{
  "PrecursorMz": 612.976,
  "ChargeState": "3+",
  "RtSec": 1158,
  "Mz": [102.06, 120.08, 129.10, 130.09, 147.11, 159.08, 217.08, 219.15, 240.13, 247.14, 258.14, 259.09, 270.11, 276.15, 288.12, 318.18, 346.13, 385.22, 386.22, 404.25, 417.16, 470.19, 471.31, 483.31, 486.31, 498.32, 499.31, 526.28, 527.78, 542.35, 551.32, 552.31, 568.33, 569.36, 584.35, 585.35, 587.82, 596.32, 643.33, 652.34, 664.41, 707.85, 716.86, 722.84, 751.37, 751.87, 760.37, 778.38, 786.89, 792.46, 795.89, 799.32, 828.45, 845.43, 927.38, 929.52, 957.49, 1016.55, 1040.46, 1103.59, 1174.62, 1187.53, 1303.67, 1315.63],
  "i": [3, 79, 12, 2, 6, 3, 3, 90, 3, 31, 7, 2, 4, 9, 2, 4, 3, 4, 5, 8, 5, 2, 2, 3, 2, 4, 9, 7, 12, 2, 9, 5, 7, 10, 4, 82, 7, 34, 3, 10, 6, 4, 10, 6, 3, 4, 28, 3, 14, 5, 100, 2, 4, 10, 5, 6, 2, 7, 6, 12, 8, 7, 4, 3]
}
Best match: FVASEEASSHQLFKEK [99%]
Theoretical neutral mass: 1835.9054 Da | Bonds covered: 15 of 15 | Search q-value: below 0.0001 | From protein: 2-nitropropane dioxygenase NPD (Celly_0217, F0RGM7) | Protein positions: 196-211 | Observed mass: 1835.906 Da
Assignments:
102.06 → Imm-E
120.08 → Imm-F
129.10 → y1-18
130.09 → y1-17
147.11 → y1
159.08 → internal-AS
217.08 → internal-SE
219.15 → a2
247.14 → b2
258.14 → y2-18
259.09 → internal-EE
270.11 → internal-ASE-18
276.15 → y2
288.12 → internal-ASE
318.18 → b3
346.13 → internal-SEE
404.25 → y3
417.16 → internal-ASEE
526.28 → internal-HQLF
551.32 → y4
587.82 → y10^2
643.33 → y11-18^2
652.34 → y11^2
664.41 → y5
707.85 → y12-18^2
716.86 → y12^2
751.37 → y13-18^2
751.87 → y13-18^2 isotope
760.37 → y13^2
786.89 → y14-18^2
792.46 → y6
795.89 → y14^2
845.43 → y15^2
929.52 → y7
1016.55 → y8
1103.59 → y9
1174.62 → y10
1303.67 → y11

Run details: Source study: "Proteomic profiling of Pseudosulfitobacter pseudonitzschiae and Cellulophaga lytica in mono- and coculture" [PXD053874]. The study's record names Cellulophaga lytica and Pseudosulfitobacter pseudonitzschiae. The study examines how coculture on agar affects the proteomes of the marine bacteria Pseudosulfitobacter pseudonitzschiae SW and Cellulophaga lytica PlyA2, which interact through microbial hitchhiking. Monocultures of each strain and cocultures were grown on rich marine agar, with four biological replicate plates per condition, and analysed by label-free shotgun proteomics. Sample details: material: cells from agar colonies; medium: RMAR agar (1.2% agar). Proteins were digested with trypsin. Instrument: Orbitrap Exploris 480; fragmentation: HCD.